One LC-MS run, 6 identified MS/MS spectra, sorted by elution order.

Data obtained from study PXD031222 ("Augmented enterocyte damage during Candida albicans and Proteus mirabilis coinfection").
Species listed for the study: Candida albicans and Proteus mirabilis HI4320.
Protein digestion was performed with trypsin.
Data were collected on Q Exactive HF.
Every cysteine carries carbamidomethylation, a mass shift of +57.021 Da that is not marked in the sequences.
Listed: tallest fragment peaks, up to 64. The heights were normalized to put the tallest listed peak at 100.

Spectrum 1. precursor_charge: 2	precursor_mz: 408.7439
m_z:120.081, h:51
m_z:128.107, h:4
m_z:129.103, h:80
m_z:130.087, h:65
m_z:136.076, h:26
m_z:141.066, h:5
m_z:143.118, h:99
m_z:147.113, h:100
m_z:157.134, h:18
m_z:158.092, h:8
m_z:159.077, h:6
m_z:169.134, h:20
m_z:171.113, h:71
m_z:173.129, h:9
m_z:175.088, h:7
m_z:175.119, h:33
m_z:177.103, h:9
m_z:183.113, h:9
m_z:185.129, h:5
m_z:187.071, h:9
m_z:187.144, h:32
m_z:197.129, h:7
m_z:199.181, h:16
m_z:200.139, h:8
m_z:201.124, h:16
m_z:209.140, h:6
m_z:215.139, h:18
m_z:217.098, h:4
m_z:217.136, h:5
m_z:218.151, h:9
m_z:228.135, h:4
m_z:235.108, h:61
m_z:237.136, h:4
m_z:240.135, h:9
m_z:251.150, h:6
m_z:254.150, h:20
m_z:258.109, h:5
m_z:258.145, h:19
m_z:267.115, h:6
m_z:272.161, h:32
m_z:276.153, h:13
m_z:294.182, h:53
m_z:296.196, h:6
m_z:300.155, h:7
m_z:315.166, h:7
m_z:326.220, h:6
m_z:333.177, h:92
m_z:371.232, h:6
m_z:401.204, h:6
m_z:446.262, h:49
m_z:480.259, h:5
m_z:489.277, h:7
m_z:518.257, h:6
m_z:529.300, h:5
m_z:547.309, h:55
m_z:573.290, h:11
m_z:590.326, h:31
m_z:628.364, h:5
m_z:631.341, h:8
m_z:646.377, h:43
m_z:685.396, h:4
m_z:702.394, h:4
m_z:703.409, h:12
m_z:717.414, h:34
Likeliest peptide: VAVTIGEK (very strong, 99%)
Error: -2.5 ppm
Protein: Phosphate transporter (pitA, B4F021)
Neutral mass: 815.473 Da
Ion assignments: y1 (147.113), a2 (143.118), y3 (333.177), y1-H2O (129.103), b2 (171.113), y1-NH3 (130.087), y5 (547.309), y4 (446.262), y6 (646.377), y7 (717.414), int TI-CO (187.144), int AVT (272.161), int AVT-H2O (254.150), y2-H2O (258.145), int TI (215.139), int VT (201.124), y2 (276.153), int VT-H2O (183.113), int VT-CO (173.129), int GE (187.071), int IGE (300.155), y3-H2O (315.166), int TI-H2O (197.129), int TIGE (401.204), b4 (371.232), int GE-CO (159.077), y5-H2O (529.300), y6-H2O (628.364)

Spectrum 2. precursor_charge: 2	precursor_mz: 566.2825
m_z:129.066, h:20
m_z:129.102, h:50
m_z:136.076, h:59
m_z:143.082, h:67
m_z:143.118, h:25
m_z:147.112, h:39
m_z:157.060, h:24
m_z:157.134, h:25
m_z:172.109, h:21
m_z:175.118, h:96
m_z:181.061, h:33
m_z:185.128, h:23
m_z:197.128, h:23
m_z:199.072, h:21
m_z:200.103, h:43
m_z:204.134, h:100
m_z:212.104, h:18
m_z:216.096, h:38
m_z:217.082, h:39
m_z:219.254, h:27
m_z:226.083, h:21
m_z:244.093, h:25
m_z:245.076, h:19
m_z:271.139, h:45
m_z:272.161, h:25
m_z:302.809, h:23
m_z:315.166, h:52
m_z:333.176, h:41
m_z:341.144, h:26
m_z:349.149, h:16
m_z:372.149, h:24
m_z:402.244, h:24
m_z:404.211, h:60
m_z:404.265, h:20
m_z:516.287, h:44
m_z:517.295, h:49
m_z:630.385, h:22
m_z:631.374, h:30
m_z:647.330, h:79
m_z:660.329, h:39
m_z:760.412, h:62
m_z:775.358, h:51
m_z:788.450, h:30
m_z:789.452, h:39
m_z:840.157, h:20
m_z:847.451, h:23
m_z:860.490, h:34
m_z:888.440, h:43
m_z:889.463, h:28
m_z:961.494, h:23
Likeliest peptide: NEQLMNNIR (very strong, 99%)
Error: +0.2 ppm
Protein: Trigger factor (tig, B4EU52)
Neutral mass: 1130.550 Da
Ion assignments: y1 (175.118), y5 (647.330), y6 (760.412), y4 (516.287), a2 (216.096), b2 (244.093), y3 (402.244), b3 (372.149), b2-H2O (226.083)
Another precursor seems to contribute: AAQASALLAEGK, 2+, precursor 565.31. Ions: b2 (143.082), y1 (147.112), y2 (204.134), b3 (271.139), y3 (333.176), y4 (404.211), y5 (517.295), y8 (788.450)

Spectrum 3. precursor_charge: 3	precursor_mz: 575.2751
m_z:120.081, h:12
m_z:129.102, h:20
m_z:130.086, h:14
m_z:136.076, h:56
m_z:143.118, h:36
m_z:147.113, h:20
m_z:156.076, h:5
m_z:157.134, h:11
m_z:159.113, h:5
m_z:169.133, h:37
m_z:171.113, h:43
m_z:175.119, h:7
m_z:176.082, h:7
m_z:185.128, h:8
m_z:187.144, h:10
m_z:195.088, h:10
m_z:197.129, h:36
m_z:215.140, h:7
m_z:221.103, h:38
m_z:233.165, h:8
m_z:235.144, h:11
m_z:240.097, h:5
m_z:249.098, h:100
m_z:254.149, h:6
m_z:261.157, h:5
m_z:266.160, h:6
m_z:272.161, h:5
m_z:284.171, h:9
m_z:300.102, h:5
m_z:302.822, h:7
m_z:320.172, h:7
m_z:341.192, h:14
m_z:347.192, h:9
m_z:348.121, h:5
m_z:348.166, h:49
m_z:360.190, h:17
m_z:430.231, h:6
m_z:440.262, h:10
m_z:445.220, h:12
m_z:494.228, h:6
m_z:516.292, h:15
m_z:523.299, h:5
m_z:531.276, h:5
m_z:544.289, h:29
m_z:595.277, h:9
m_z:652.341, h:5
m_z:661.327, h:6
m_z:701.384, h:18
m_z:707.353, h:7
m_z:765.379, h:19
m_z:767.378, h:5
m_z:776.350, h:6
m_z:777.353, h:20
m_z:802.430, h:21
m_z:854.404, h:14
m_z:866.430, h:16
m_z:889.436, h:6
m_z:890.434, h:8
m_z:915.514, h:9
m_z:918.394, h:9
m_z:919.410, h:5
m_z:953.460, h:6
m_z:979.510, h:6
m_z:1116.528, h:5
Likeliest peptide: (pyro)-QHVPVYVSDEM(ox)VGHK (very strong, 99%)
Error: -0.0 ppm
Protein: Small ribosomal subunit protein uS19 (rpsS, B4F1I8)
Neutral mass: 1722.803 Da
Ion assignments: b2 (249.098), immonium Y (136.076), b3 (348.166), a2 (221.103), b5 (544.289), y1 (147.113), y1-H2O (129.102), int PVY (360.190), a5 (516.292), y3 (341.192), y8-CH4SO (854.404), y1-NH3 (130.086), b4 (445.220), y4 (440.262), y8 (918.394), y2 (284.171), a3 (320.172), b6 (707.353), y2-H2O (266.160), y5-CH4SO (523.299), y6-CH4SO (652.341), y10-CH4SO (1116.528)
Another precursor seems to contribute: VALTGLTM(ox)AEK, 2+, precursor 575.31. Ions: b2 (171.113), y3 (347.192), y4 (494.228), y5 (595.277), y7 (765.379), y8 (866.430), y9 (979.510)

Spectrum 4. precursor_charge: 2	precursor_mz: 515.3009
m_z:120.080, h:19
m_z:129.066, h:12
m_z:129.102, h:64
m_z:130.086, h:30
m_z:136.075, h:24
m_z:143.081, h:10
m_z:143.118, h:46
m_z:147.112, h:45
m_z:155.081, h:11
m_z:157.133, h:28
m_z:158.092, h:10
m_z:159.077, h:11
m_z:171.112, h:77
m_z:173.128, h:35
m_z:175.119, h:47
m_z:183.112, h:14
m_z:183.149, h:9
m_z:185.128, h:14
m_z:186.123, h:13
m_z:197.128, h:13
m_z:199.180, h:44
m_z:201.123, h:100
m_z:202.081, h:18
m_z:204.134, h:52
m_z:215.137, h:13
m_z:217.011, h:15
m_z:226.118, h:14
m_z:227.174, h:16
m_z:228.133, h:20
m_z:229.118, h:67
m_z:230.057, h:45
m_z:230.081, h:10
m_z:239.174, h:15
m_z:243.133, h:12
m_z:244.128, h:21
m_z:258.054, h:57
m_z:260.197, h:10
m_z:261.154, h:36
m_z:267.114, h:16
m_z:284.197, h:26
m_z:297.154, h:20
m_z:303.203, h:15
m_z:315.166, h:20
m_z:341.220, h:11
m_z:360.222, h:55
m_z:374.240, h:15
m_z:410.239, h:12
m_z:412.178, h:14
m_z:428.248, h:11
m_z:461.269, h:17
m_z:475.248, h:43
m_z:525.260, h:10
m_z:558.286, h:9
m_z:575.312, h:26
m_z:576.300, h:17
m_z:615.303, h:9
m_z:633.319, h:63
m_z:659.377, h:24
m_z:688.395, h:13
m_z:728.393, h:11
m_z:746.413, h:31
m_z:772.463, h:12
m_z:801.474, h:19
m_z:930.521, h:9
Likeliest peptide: VELINSLNK (very strong, 99%)
Error: +0.6 ppm
Protein: Exported protein (PMI0330, B4EUR2)
Neutral mass: 1028.587 Da
Ion assignments: a2 (201.123), b2 (229.118), y1-H2O (129.102), y1 (147.112), y2 (261.154), y1-NH3 (130.086), y5 (575.312), y2-NH3 (244.128), int INS-H2O (297.154), int INS (315.166), y7 (801.474), y4 (461.269), y3 (374.240), y6 (688.395), int LINS (428.248), y8 (930.521), y5-NH3 (558.286)

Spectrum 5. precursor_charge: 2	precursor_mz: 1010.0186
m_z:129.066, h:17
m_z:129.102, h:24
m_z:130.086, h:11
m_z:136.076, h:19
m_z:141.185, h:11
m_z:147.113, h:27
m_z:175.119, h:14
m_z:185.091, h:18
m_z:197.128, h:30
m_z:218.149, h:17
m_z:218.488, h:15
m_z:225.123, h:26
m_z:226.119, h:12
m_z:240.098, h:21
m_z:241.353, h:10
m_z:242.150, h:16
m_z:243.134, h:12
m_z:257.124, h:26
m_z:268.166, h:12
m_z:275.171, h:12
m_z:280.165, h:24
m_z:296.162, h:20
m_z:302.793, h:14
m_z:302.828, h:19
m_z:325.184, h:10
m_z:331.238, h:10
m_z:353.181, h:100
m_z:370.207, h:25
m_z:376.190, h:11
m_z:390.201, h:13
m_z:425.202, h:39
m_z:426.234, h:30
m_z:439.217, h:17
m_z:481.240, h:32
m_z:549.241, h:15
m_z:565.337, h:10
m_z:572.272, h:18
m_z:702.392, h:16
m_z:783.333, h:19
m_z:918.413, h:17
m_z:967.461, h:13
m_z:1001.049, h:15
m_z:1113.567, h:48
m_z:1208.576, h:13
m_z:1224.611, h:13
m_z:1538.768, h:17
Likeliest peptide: (pyro)-QLQQPSIQPNEAHYALAK (very strong, 99%)
Error: +0.3 ppm
Protein: NAD-dependent protein deacylase (npdA, B4EVF5)
Neutral mass: 2018.023 Da
Ion assignments: b3 (353.181), y10 (1113.567), b4 (481.240), int QPSI (426.234), a2 (197.128), y1 (147.113), int QQ (257.124), b2 (225.123), int LQQ (370.207), y1-H2O (129.102), immonium Y (136.076), int PS (185.091), y2 (218.149), y6 (702.392), int LQ (242.150), int PNEAH (549.241), int QP (226.119), y1-NH3 (130.086), y5 (565.337), a3 (325.184)

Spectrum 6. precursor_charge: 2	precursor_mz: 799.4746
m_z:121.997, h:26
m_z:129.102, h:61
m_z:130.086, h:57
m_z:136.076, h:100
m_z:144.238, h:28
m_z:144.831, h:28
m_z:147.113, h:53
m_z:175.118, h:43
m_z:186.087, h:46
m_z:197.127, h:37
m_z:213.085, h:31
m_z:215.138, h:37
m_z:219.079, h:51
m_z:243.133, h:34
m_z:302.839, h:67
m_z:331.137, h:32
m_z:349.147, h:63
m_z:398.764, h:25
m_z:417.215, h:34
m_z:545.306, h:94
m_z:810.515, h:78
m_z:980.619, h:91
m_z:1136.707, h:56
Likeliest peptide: QGYLGVAVPVRPTLK (strong, 90%)
Error: -0.3 ppm
Protein: N-acetyltransferase domain-containing protein (PMI3113, B4F0S6)
Neutral mass: 1596.935 Da
Ion assignments: immonium Y (136.076), y9 (980.619), y7 (810.515), b3 (349.147), y1-H2O (129.102), y1-NH3 (130.086), y11 (1136.707), y1 (147.113), b2 (186.087), int VP (197.127), int TL (215.138), b3-H2O (331.137)